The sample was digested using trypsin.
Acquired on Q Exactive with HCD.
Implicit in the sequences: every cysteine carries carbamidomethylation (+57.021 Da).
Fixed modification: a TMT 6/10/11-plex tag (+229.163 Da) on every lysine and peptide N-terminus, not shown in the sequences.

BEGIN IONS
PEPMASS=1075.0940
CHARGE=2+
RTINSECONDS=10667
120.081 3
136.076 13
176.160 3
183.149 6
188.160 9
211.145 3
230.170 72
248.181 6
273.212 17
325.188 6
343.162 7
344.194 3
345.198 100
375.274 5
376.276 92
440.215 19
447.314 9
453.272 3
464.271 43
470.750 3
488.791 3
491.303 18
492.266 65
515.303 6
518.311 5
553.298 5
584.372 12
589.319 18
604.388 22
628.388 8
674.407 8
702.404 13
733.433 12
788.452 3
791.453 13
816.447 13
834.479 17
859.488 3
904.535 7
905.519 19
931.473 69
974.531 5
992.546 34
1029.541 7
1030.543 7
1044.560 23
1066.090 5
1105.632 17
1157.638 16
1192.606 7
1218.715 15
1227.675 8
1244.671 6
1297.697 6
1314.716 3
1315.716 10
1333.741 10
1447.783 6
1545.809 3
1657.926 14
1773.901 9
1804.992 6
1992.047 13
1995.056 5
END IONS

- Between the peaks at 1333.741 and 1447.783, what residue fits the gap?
  Gap: 114.042 | Match: asparagine (N) | Residue mass: 114.043

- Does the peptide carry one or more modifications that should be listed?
  No, none.

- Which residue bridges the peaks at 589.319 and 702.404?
  gap=113.085; residue=leucine or isoleucine (L/I); residue mass=113.084

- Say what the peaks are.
  120.081 is imm F; 183.149 is int(PL-CO); 211.145 is int(PL); 230.170 is cleaved tag; 325.188 is int(PLN); 343.162 is int(LND); 345.198 is b1; 376.276 is y1; 440.215 is int(PLND); 464.271 is a2; 491.303 is y2; 492.266 is b2; 553.298 is int(PLNDL); 589.319 is b3; 604.388 is y3; 674.407 is a4; 702.404 is b4; 733.433 is y4; 788.452 is a5; 816.447 is b5; 834.479 is y5; 905.519 is y6; 931.473 is b6; 974.531 is y7-H2O; 992.546 is y7; 1044.560 is b7; 1066.090 is precursor-H2O^2+; 1105.632 is y8; 1157.638 is b8; 1218.715 is y9; 1244.671 is b9; 1297.697 is b10-H2O; 1315.716 is b10; 1333.741 is y10; 1447.783 is y11; 1545.809 is b12; 1657.926 is y13; 1773.901 is b14; 1804.992 is y14

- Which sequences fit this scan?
  DFPLNDLLSATELDK
Certainty: near certain, 99%
Also possible: nothing close

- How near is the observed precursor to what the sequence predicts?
  The mass error is +0.7 ppm, as the calculated m/z is 1075.0933.

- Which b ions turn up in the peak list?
  b1, b2, b3, b4, b5, b6, b7, b8, b9, b10, b12 and b14.

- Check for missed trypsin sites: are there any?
  It has none.